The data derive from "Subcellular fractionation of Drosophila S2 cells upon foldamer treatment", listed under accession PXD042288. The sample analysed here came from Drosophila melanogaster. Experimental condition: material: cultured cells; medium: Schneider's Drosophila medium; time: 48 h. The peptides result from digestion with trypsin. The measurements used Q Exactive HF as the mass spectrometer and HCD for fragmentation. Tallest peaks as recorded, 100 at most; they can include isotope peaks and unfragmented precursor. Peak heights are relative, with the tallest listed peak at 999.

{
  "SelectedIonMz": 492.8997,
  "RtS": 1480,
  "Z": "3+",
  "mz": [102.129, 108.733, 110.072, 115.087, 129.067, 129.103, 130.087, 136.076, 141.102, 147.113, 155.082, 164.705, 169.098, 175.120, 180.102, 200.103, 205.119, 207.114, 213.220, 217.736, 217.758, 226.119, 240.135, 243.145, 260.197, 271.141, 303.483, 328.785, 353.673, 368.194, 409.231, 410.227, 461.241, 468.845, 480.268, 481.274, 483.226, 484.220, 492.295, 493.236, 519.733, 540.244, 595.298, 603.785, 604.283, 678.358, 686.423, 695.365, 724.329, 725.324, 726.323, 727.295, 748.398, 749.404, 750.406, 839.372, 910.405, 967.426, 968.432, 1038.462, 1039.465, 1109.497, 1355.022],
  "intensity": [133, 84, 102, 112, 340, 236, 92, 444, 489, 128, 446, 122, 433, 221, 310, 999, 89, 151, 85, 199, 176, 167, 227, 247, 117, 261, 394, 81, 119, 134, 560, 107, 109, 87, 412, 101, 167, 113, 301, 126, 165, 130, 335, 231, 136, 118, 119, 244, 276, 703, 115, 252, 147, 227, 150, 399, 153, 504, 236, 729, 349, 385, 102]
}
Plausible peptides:
1) AGAAPAAGADEDAPHR	0.99
Theoretical neutral mass: 1475.6753 Da
Backbone bonds with an ion: 13 of 15
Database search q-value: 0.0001
Protein: Tyrosine--tRNA ligase (TyrRS, Q9VV60)
Protein positions: 351-366
Protein's organism: Drosophila melanogaster
Measured neutral mass: 1475.677 Da
Matched peaks:
mz,ion
200.103,b3
1038.462,y10
409.231,y3
967.426,y9
141.102,AP-CO internal
169.098,AP internal
480.268,y4
839.372,y7
1109.497,y11
1039.465,y10 M+1
129.067,b2
595.298,y5
724.329,y6
271.141,b4
243.145,a4
968.432,y9 M+1
603.785,y12^2
240.135,AAP internal
175.120,y1
519.733,y10^2
910.405,y8
604.283,y12^2 M+1
368.194,b5
353.673,y6-H2O^2
484.220,y9^2
110.072,immonium H
481.274,y4 M+1
205.119,y3^2